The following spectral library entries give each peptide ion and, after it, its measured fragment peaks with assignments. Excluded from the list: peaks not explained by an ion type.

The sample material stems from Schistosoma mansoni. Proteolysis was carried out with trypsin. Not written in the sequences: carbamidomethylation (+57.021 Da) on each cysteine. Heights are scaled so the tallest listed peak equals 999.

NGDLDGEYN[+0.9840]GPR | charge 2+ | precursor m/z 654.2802
136.076	56	imm(Y)
144.077	46	a2
155.045	110	b2-NH3
172.072	439	b2
175.119	157	y1
255.145	43	y2-NH3
269.089	49	b3-H2O
270.072	160	b3-NH3
287.098	397	b3
329.193	999	y3
444.221	137	y4
607.283	217	y5
736.322	53	y6
793.348	535	y7
908.373	484	y8
1021.457	198	y9
Confidence in the match: firm, 99%